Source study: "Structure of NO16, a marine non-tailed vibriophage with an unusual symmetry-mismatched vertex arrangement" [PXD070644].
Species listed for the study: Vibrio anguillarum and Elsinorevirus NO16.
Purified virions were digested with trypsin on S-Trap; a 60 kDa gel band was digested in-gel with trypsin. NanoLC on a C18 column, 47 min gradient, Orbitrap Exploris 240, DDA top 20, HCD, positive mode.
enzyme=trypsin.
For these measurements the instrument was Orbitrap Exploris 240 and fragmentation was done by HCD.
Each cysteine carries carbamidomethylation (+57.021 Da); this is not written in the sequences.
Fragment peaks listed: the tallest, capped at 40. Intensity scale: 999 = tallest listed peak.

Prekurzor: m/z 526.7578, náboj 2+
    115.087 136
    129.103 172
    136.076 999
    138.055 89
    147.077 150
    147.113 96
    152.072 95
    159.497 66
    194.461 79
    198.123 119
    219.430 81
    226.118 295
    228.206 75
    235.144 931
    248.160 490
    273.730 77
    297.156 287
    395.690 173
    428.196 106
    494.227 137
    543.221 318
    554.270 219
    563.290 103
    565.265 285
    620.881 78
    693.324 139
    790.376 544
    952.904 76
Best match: YVPQAMDTK
Confidence: 99%
Modified residues: none
Formula: C46H73N11O15S
Precursor mass error: +0.2 ppm
Protein: DUF87 domain-containing protein (EAY07_15860, A0AAW4AK00)
Observed mass: 1051.501 Da
Order not shown by the fragments: Y1-V2, M6-D7
Annotation: y1-H2O at 129.103, imm. Y at 136.076, y1 at 147.113, PQ-CO internal at 198.123, PQ internal at 226.118, a2 at 235.144, y2 at 248.160, PQA internal at 297.156, y7 2+ at 395.690, PQAM internal at 428.196, y4 at 494.227, PQAMD internal at 543.221, y5 at 565.265, y6 at 693.324, y7 at 790.376